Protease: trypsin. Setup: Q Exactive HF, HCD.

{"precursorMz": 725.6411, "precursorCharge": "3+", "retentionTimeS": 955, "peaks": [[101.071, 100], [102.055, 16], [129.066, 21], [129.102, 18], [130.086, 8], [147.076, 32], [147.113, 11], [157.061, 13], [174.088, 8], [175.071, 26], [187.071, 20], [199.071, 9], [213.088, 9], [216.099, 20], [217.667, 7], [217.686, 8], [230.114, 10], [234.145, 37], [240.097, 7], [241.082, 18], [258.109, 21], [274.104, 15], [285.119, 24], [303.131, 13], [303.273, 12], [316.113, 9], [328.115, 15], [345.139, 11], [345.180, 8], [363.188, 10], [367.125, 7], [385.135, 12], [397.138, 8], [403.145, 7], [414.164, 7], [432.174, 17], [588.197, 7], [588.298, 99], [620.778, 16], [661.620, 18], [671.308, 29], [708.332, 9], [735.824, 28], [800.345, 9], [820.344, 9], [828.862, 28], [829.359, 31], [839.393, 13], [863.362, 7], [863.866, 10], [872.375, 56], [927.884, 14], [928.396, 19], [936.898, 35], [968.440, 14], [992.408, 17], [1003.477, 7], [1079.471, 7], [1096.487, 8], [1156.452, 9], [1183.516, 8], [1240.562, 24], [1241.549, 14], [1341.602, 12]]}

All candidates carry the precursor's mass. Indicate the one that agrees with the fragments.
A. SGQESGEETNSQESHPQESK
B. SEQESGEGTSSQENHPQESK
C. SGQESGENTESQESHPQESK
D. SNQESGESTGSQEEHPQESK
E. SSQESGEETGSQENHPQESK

Option E.

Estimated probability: 0.99
Labelled peaks: {"y1": 147.113, "y2": 234.145, "y3": 363.188, "y5": 588.298, "y7": 839.393, "y8": 968.440, "y9": 1096.487, "y10": 1183.516, "y11": 1240.562, "y11^2+": 620.778, "y12": 1341.602, "y12^2+": 671.308, "y13^2+": 735.824, "y14^2+": 800.345, "y15^2+": 828.862, "y16^2+": 872.375, "y17^2+": 936.898, "b2": 175.071, "b3": 303.131, "b4": 432.174, "y1-18": 129.102, "y1-17": 130.086, "y3-18": 345.180, "y6-17": 708.332, "y9-17": 1079.471, "y15-17^2+": 820.344, "y16-18^2+": 863.362, "y16-17^2+": 863.866, "y17-18^2+": 927.884, "y17-17^2+": 928.396, "y18-17^2+": 992.408, "b2-18": 157.061, "b3-18": 285.119, "b4-18": 414.164, "a2": 147.076, "internal-GE": 187.071, "internal-SQ": 216.099, "internal-QE-28": 230.114, "internal-QE-18": 240.097, "internal-QE": 258.109, "internal-ESG": 274.104, "internal-GEE": 316.113, "internal-SQE": 345.139, "internal-ESGE": 403.145, "immonium Q": 101.071, "immonium E": 102.055, "y15^2+ 13C": 829.359}